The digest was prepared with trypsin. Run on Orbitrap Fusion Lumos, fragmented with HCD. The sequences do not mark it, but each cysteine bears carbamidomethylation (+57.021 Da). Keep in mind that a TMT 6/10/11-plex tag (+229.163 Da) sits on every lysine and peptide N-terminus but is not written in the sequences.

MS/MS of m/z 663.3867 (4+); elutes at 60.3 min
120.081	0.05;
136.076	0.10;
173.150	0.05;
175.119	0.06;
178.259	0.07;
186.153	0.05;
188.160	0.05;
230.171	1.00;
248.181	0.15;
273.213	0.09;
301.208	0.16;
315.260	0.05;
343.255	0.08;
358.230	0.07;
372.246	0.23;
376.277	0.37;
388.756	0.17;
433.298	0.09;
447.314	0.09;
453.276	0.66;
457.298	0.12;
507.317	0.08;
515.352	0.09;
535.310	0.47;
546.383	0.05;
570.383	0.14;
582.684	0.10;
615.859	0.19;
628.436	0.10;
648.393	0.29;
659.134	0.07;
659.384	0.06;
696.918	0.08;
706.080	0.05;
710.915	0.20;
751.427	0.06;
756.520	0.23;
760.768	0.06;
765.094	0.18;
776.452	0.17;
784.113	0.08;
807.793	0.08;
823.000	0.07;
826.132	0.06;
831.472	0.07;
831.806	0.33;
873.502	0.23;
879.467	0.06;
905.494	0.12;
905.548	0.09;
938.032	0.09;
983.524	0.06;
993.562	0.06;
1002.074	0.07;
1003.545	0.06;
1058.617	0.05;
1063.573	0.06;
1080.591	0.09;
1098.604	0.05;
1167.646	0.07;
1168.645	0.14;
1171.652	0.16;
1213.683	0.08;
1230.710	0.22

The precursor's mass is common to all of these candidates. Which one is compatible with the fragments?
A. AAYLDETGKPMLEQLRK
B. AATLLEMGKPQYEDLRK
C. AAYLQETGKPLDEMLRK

The answer is AAYLQETGKPLDEMLRK, option C. b and y ions with a match: 10 for A, 5 for B and 22 for C.

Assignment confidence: 99%
Assignments: {"376.277": "y1", "388.756": "y4(2+)", "905.548": "y5", "453.276": "y5(2+)", "1230.710": "y8", "615.859": "y8(2+)", "823.000": "y10(2+)", "582.684": "y11(3+)", "1002.074": "y13(2+)", "1058.617": "y14(2+)", "706.080": "y14(3+)", "784.113": "y16(3+)", "301.208": "b1", "372.246": "b2", "535.310": "b3", "648.393": "b4", "776.452": "b5", "905.494": "b6", "1063.573": "b8", "710.915": "b9(2+)", "873.502": "b12(2+)", "1003.545": "b14(2+)", "515.352": "y2-NH3", "628.436": "y3-NH3", "1213.683": "y8-NH3", "993.562": "y13-NH3(2+)", "273.213": "a1", "507.317": "a3", "659.134": "precursor-NH3(4+)", "136.076": "immonium Y", "230.171": "intact tag", "659.384": "precursor-NH3(4+) M+1"}